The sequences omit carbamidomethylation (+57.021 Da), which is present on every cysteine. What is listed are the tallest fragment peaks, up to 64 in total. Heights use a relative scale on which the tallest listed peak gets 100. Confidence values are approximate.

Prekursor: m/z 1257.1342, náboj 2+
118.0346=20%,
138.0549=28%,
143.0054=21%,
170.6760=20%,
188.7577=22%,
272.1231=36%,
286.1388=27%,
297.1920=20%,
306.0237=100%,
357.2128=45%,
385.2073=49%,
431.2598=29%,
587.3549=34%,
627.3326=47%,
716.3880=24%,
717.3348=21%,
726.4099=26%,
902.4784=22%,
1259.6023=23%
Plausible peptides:
#1 VGDIIEVVGEVEEGWWEGVLNGK (high, 90%)
Molecular formula: C114H173N27O37
Monoisotopic mass: 2512.2486 Da
Precursor error: +2.1 ppm
Share of listed intensity explained: 55%
Protein match: SH3 domain-containing kinase-binding protein 1 (SH3KBP1, Q96B97)
Position in protein: 121-143
Organism: Homo sapiens
Precursor neutral mass: 2512.254 Da
Peak annotations: b(4) (385.2073); b(6) (627.3326); a(4) (357.2128); b(3) (272.1231); y(6) (587.3549); y(4) (431.2598); internal GDI (286.1388); b(7) (726.4099); y(7) (716.3880); y(8) (902.4784)

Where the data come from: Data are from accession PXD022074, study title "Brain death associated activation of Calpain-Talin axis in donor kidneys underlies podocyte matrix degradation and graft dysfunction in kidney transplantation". The sample material stems from Homo sapiens. Sample details: run type: fraction series; material: kidney cortex biopsy, pooled; fraction: gel slice 09. For digestion, trypsin was used. Instrument used: Q Exactive HF.